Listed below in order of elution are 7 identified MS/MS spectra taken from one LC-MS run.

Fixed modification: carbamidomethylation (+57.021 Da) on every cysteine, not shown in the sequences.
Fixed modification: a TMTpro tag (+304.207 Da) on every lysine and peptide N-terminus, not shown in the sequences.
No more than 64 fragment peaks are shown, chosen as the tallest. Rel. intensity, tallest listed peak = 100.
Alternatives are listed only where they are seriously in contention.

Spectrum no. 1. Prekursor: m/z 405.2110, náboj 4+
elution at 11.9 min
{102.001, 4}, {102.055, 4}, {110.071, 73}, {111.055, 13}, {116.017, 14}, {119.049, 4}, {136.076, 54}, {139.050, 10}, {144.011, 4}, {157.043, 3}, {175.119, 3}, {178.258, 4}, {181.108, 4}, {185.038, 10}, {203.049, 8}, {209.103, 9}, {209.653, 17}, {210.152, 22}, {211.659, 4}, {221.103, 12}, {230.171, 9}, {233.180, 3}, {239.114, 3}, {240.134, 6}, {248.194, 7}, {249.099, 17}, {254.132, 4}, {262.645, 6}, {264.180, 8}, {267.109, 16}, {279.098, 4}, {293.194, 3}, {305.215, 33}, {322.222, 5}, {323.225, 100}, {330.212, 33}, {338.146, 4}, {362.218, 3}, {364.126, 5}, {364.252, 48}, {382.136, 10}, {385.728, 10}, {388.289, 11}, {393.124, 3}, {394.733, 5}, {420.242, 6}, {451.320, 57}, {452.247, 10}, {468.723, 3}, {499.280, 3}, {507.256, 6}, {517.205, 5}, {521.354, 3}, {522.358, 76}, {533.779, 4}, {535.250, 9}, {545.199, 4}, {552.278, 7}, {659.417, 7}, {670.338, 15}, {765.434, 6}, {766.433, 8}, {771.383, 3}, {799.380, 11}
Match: CSYDEHAK
ID confidence: firm
Theoretical neutral mass: 1616.8114 Da
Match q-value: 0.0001
Observed mass: 1616.815 Da
Residues whose order the peaks leave open: C1-S2
Labelled peaks:
{102.001, 4} ?, {102.055, 4} imm(E), {110.071, 73} imm(H), {111.055, 13} ?, {116.017, 14} ?, {119.049, 4} ?, {136.076, 54} imm(Y), {139.050, 10} ?, {144.011, 4} ?, {157.043, 3} ?, {175.119, 3} ?, {178.258, 4} ?, {181.108, 4} ?, {185.038, 10} ?, {203.049, 8} ?, {209.103, 9} ?, {209.653, 17} ?, {210.152, 22} ?, {211.659, 4} ?, {221.103, 12} ?, {230.171, 9} ?, {233.180, 3} ?, {239.114, 3} ?, {240.134, 6} ?, {248.194, 7} ?, {249.099, 17} ?, {254.132, 4} ?, {262.645, 6} ?, {264.180, 8} ?, {267.109, 16} ?, {279.098, 4} ?, {293.194, 3} ?, {305.215, 33} intact tag, {322.222, 5} ?, {323.225, 100} ?, {330.212, 33} y3++, {338.146, 4} int(EHA), {362.218, 3} ?, {364.126, 5} int(DEH-H2O), {364.252, 48} ?, {382.136, 10} int(DEH), {385.728, 10} y4-H2O++, {388.289, 11} ?, {393.124, 3} ?, {394.733, 5} y4++, {420.242, 6} ?, {451.320, 57} y1+, {452.247, 10} y5++, {468.723, 3} ?, {499.280, 3} ?, {507.256, 6} ?, {517.205, 5} ?, {521.354, 3} ?, {522.358, 76} y2+, {533.779, 4} y6++, {535.250, 9} ?, {545.199, 4} int(YDEH), {552.278, 7} b2+, {659.417, 7} y3+, {670.338, 15} ?, {765.434, 6} ?, {766.433, 8} ?, {771.383, 3} ?, {799.380, 11} ?

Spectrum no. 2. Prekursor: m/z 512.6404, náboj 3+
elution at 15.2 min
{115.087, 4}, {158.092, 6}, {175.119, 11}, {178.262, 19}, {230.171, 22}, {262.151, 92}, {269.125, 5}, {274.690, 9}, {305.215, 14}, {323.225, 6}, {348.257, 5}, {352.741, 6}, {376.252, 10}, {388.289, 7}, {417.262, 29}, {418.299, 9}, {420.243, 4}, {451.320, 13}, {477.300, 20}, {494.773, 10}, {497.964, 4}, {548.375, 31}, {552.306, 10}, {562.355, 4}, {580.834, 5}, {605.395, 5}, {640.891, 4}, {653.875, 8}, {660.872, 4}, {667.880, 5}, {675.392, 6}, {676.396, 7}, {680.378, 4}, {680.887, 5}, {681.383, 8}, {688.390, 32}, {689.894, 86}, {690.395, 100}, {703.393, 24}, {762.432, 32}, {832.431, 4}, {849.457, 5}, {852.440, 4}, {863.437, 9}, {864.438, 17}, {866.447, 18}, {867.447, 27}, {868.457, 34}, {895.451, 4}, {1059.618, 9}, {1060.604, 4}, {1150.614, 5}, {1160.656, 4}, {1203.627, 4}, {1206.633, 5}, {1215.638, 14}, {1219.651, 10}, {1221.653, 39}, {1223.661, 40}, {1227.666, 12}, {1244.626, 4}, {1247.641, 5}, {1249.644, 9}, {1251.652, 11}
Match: ATPEERPK
ID confidence: firm
Theoretical neutral mass: 1534.8964 Da
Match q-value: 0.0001
Observed mass: 1534.899 Da
Residues whose order the peaks leave open: P3-E4
Labelled peaks:
{115.087, 4} ?, {158.092, 6} ?, {175.119, 11} ?, {178.262, 19} ?, {230.171, 22} ?, {262.151, 92} ?, {269.125, 5} ?, {274.690, 9} y2++, {305.215, 14} intact tag, {323.225, 6} ?, {348.257, 5} a1+, {352.741, 6} y3++, {376.252, 10} b1+, {388.289, 7} ?, {417.262, 29} y4++, {418.299, 9} ?, {420.243, 4} ?, {451.320, 13} y1+, {477.300, 20} b2+, {494.773, 10} b6++, {497.964, 4} ?, {548.375, 31} y2+, {552.306, 10} ?, {562.355, 4} ?, {580.834, 5} y7++, {605.395, 5} ?, {640.891, 4} ?, {653.875, 8} ?, {660.872, 4} ?, {667.880, 5} ?, {675.392, 6} ?, {676.396, 7} ?, {680.378, 4} ?, {680.887, 5} ?, {681.383, 8} ?, {688.390, 32} ?, {689.894, 86} ?, {690.395, 100} ?, {703.393, 24} b4+, {762.432, 32} ?, {832.431, 4} b5+, {849.457, 5} ?, {852.440, 4} ?, {863.437, 9} ?, {864.438, 17} ?, {866.447, 18} ?, {867.447, 27} ?, {868.457, 34} ?, {895.451, 4} ?, {1059.618, 9} y6+, {1060.604, 4} ?, {1150.614, 5} ?, {1160.656, 4} y7+, {1203.627, 4} ?, {1206.633, 5} ?, {1215.638, 14} ?, {1219.651, 10} ?, {1221.653, 39} ?, {1223.661, 40} ?, {1227.666, 12} ?, {1244.626, 4} ?, {1247.641, 5} ?, {1249.644, 9} ?, {1251.652, 11} ?

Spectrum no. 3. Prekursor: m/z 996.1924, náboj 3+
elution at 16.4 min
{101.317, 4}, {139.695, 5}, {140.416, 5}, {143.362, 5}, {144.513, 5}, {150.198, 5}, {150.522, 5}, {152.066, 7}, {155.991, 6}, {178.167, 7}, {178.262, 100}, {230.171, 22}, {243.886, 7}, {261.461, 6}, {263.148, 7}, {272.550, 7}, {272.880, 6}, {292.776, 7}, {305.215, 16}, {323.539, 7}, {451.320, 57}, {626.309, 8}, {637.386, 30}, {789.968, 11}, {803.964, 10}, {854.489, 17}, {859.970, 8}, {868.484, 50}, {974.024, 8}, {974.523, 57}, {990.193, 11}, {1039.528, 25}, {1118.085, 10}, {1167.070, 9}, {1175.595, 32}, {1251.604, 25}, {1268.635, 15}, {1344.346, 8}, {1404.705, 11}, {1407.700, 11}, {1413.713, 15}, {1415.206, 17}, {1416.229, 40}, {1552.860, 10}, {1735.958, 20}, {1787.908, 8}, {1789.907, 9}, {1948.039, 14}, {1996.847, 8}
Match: QKQREEQAEPDGTEDADK
ID confidence: good
Theoretical neutral mass: 2985.5461 Da
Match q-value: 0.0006
Observed mass: 2985.555 Da
Residues whose order the peaks leave open: Q1-A8, P10-D11, G12-E14, A16-D17
Labelled peaks:
{101.317, 4} ?, {139.695, 5} ?, {140.416, 5} ?, {143.362, 5} ?, {144.513, 5} ?, {150.198, 5} ?, {150.522, 5} ?, {152.066, 7} ?, {155.991, 6} ?, {178.167, 7} ?, {178.262, 100} ?, {230.171, 22} ?, {243.886, 7} ?, {261.461, 6} ?, {263.148, 7} ?, {272.550, 7} ?, {272.880, 6} ?, {292.776, 7} ?, {305.215, 16} intact tag, {323.539, 7} ?, {451.320, 57} y1+, {626.309, 8} y9++, {637.386, 30} y3+, {789.968, 11} ?, {803.964, 10} b8++, {854.489, 17} ?, {859.970, 8} b9-NH3++, {868.484, 50} b9++, {974.024, 8} ?, {974.523, 57} b11++, {990.193, 11} prec-H2O+++, {1039.528, 25} y7+, {1118.085, 10} b14++, {1167.070, 9} b15-NH3++, {1175.595, 32} b15++, {1251.604, 25} y9+, {1268.635, 15} b17++, {1344.346, 8} ?, {1404.705, 11} ?, {1407.700, 11} ?, {1413.713, 15} ?, {1415.206, 17} ?, {1416.229, 40} ?, {1552.860, 10} ?, {1735.958, 20} b9+, {1787.908, 8} ?, {1789.907, 9} ?, {1948.039, 14} b11+, {1996.847, 8} ?

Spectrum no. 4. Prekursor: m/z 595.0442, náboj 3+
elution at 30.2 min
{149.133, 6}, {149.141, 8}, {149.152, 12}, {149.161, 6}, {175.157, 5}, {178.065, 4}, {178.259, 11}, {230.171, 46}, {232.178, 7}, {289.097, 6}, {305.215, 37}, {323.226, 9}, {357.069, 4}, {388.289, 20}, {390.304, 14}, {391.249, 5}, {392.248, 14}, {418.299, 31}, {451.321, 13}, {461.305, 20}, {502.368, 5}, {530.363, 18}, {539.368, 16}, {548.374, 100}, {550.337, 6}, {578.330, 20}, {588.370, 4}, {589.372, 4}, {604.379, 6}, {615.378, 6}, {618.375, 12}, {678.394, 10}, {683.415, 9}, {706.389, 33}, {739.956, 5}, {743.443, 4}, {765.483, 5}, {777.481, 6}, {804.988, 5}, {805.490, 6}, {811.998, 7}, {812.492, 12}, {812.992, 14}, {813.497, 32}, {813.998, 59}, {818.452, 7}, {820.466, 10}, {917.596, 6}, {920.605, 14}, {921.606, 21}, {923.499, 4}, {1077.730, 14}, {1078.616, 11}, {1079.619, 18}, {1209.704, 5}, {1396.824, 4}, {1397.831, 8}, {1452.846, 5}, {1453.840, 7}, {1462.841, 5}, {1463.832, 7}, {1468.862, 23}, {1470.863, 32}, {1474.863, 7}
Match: LCQPKPK
ID confidence: firm
Theoretical neutral mass: 1782.1007 Da
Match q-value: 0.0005
Observed mass: 1782.111 Da
Residues whose order the peaks leave open: P4-K5
Labelled peaks:
{149.133, 6} ?, {149.141, 8} ?, {149.152, 12} ?, {149.161, 6} ?, {175.157, 5} ?, {178.065, 4} ?, {178.259, 11} ?, {230.171, 46} ?, {232.178, 7} ?, {289.097, 6} ?, {305.215, 37} intact tag, {323.226, 9} ?, {357.069, 4} ?, {388.289, 20} ?, {390.304, 14} a1+, {391.249, 5} ?, {392.248, 14} ?, {418.299, 31} b1+, {451.321, 13} y1+, {461.305, 20} ?, {502.368, 5} ?, {530.363, 18} y2-H2O+, {539.368, 16} y4++, {548.374, 100} y2+, {550.337, 6} a2+, {578.330, 20} b2+, {588.370, 4} ?, {589.372, 4} prec-NH3+++, {604.379, 6} ?, {615.378, 6} ?, {618.375, 12} b5++, {678.394, 10} a3+, {683.415, 9} y6++, {706.389, 33} b3+, {739.956, 5} ?, {743.443, 4} ?, {765.483, 5} ?, {777.481, 6} ?, {804.988, 5} ?, {805.490, 6} ?, {811.998, 7} ?, {812.492, 12} ?, {812.992, 14} ?, {813.497, 32} ?, {813.998, 59} ?, {818.452, 7} int(CQPK), {820.466, 10} ?, {917.596, 6} ?, {920.605, 14} ?, {921.606, 21} ?, {923.499, 4} ?, {1077.730, 14} y4+, {1078.616, 11} ?, {1079.619, 18} ?, {1209.704, 5} ?, {1396.824, 4} ?, {1397.831, 8} ?, {1452.846, 5} ?, {1453.840, 7} ?, {1462.841, 5} ?, {1463.832, 7} ?, {1468.862, 23} ?, {1470.863, 32} ?, {1474.863, 7} ?

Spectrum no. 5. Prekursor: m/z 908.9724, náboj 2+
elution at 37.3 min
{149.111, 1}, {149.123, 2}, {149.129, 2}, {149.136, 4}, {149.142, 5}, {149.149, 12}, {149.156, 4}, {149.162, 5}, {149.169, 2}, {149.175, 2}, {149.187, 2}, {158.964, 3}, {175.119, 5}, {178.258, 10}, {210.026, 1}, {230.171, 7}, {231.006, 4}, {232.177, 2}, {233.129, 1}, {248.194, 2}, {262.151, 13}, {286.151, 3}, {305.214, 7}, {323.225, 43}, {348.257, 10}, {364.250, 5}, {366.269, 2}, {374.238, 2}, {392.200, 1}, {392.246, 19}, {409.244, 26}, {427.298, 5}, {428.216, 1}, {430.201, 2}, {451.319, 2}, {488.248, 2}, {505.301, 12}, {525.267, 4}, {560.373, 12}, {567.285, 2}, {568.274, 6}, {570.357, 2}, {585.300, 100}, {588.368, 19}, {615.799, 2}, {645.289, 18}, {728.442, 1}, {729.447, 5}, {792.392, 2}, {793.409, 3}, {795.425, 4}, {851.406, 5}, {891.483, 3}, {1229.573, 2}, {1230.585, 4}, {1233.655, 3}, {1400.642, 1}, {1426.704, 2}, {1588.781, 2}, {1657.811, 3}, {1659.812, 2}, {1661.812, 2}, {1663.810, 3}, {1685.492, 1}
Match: SPVPPYTADPPESR
ID confidence: good
Theoretical neutral mass: 1815.9328 Da
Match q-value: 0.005
Observed mass: 1815.930 Da
Residues whose order the peaks leave open: P2-V3, P4-D9, P11-E12
Labelled peaks:
{149.111, 1} ?, {149.123, 2} ?, {149.129, 2} ?, {149.136, 4} ?, {149.142, 5} ?, {149.149, 12} ?, {149.156, 4} ?, {149.162, 5} ?, {149.169, 2} ?, {149.175, 2} ?, {149.187, 2} ?, {158.964, 3} ?, {175.119, 5} y1+, {178.258, 10} ?, {210.026, 1} ?, {230.171, 7} ?, {231.006, 4} ?, {232.177, 2} ?, {233.129, 1} ?, {248.194, 2} ?, {262.151, 13} y2+, {286.151, 3} ?, {305.214, 7} intact tag, {323.225, 43} ?, {348.257, 10} ?, {364.250, 5} a1+, {366.269, 2} ?, {374.238, 2} ?, {392.200, 1} ?, {392.246, 19} b1+, {409.244, 26} ?, {427.298, 5} ?, {428.216, 1} ?, {430.201, 2} ?, {451.319, 2} ?, {488.248, 2} y4+, {505.301, 12} ?, {525.267, 4} ?, {560.373, 12} a3+, {567.285, 2} y5-H2O+, {568.274, 6} y5-NH3+, {570.357, 2} b3-H2O+, {585.300, 100} y5+, {588.368, 19} b3+, {615.799, 2} ?, {645.289, 18} int(PPYTAD), {728.442, 1} ?, {729.447, 5} ?, {792.392, 2} ?, {793.409, 3} ?, {795.425, 4} ?, {851.406, 5} ?, {891.483, 3} ?, {1229.573, 2} y11+, {1230.585, 4} ?, {1233.655, 3} ?, {1400.642, 1} ?, {1426.704, 2} ?, {1588.781, 2} ?, {1657.811, 3} ?, {1659.812, 2} ?, {1661.812, 2} ?, {1663.810, 3} ?, {1685.492, 1} ?

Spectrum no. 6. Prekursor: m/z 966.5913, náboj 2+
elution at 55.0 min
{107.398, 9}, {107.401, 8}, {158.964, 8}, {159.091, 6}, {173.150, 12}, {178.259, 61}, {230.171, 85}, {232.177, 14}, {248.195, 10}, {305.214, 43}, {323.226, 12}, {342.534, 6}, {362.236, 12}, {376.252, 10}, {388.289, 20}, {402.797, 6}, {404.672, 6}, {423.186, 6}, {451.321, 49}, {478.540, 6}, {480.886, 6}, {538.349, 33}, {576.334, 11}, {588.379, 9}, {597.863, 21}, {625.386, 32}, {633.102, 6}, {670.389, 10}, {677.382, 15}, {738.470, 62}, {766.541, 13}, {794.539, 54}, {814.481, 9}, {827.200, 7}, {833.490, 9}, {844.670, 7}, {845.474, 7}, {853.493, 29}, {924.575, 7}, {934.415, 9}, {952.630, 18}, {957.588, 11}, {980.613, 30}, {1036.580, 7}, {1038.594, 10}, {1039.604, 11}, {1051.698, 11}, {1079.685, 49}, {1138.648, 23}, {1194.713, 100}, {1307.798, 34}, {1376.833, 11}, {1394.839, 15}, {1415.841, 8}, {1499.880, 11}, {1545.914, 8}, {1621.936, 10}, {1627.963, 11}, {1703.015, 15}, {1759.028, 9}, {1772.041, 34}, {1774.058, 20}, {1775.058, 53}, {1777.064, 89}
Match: GKWVDLSSK
ID confidence: firm
Theoretical neutral mass: 1931.1662 Da
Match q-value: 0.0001
Observed mass: 1931.168 Da
Residues whose order the peaks leave open: none
Labelled peaks:
{107.398, 9} ?, {107.401, 8} ?, {158.964, 8} ?, {159.091, 6} imm(W), {173.150, 12} ?, {178.259, 61} ?, {230.171, 85} ?, {232.177, 14} ?, {248.195, 10} ?, {305.214, 43} intact tag, {323.226, 12} ?, {342.534, 6} ?, {362.236, 12} b1+, {376.252, 10} ?, {388.289, 20} ?, {402.797, 6} ?, {404.672, 6} ?, {423.186, 6} ?, {451.321, 49} y1+, {478.540, 6} ?, {480.886, 6} ?, {538.349, 33} y2+, {576.334, 11} ?, {588.379, 9} ?, {597.863, 21} b5++, {625.386, 32} y3+, {633.102, 6} ?, {670.389, 10} ?, {677.382, 15} ?, {738.470, 62} y4+, {766.541, 13} a2+, {794.539, 54} b2+, {814.481, 9} ?, {827.200, 7} ?, {833.490, 9} int(KWVD), {844.670, 7} ?, {845.474, 7} ?, {853.493, 29} y5+, {924.575, 7} ?, {934.415, 9} ?, {952.630, 18} a3+, {957.588, 11} prec-H2O++, {980.613, 30} b3+, {1036.580, 7} ?, {1038.594, 10} ?, {1039.604, 11} ?, {1051.698, 11} a4+, {1079.685, 49} b4+, {1138.648, 23} y7+, {1194.713, 100} b5+, {1307.798, 34} b6+, {1376.833, 11} b7-H2O+, {1394.839, 15} b7+, {1415.841, 8} ?, {1499.880, 11} ?, {1545.914, 8} ?, {1621.936, 10} ?, {1627.963, 11} ?, {1703.015, 15} ?, {1759.028, 9} ?, {1772.041, 34} ?, {1774.058, 20} ?, {1775.058, 53} ?, {1777.064, 89} ?

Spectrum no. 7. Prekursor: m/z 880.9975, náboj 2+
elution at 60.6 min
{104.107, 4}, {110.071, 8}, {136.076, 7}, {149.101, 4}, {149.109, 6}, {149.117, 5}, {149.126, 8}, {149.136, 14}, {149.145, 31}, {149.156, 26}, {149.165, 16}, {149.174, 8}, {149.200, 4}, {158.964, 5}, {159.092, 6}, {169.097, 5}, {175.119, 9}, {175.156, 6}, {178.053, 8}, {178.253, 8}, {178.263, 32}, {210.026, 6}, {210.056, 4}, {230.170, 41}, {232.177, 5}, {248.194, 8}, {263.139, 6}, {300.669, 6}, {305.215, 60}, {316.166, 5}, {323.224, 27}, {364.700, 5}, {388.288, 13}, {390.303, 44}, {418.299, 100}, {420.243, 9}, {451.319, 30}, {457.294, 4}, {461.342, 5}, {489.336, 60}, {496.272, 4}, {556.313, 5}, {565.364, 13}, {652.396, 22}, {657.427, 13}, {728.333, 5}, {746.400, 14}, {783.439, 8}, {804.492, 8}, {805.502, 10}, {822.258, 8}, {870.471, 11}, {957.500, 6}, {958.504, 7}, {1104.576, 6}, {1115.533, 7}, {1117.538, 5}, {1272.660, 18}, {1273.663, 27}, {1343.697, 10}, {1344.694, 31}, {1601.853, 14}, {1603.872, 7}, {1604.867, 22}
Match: IAPAFSSMSNK
ID confidence: firm
Theoretical neutral mass: 1759.9788 Da
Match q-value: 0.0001
Observed mass: 1759.980 Da
Residues whose order the peaks leave open: P3-A4
Labelled peaks:
{104.107, 4} ?, {110.071, 8} ?, {136.076, 7} ?, {149.101, 4} ?, {149.109, 6} ?, {149.117, 5} ?, {149.126, 8} ?, {149.136, 14} ?, {149.145, 31} ?, {149.156, 26} ?, {149.165, 16} ?, {149.174, 8} ?, {149.200, 4} ?, {158.964, 5} ?, {159.092, 6} ?, {169.097, 5} ?, {175.119, 9} ?, {175.156, 6} ?, {178.053, 8} ?, {178.253, 8} ?, {178.263, 32} ?, {210.026, 6} ?, {210.056, 4} ?, {230.170, 41} ?, {232.177, 5} ?, {248.194, 8} ?, {263.139, 6} ?, {300.669, 6} ?, {305.215, 60} intact tag, {316.166, 5} int(PAF), {323.224, 27} ?, {364.700, 5} ?, {388.288, 13} ?, {390.303, 44} a1+, {418.299, 100} b1+, {420.243, 9} ?, {451.319, 30} y1+, {457.294, 4} ?, {461.342, 5} a2+, {489.336, 60} b2+, {496.272, 4} ?, {556.313, 5} ?, {565.364, 13} y2+, {652.396, 22} y3+, {657.427, 13} b4+, {728.333, 5} ?, {746.400, 14} ?, {783.439, 8} y4+, {804.492, 8} b5+, {805.502, 10} ?, {822.258, 8} ?, {870.471, 11} y5+, {957.500, 6} y6+, {958.504, 7} y6+ M+1, {1104.576, 6} y7+, {1115.533, 7} ?, {1117.538, 5} ?, {1272.660, 18} y9+, {1273.663, 27} y9+ M+1, {1343.697, 10} y10+, {1344.694, 31} ?, {1601.853, 14} ?, {1603.872, 7} ?, {1604.867, 22} ?

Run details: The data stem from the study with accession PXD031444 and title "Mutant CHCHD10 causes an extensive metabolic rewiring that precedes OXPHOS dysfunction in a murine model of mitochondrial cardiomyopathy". Sample from Mus musculus. Conditions of this sample: material: heart. Digestion enzyme: trypsin. Instrument: Orbitrap Fusion Lumos, HCD.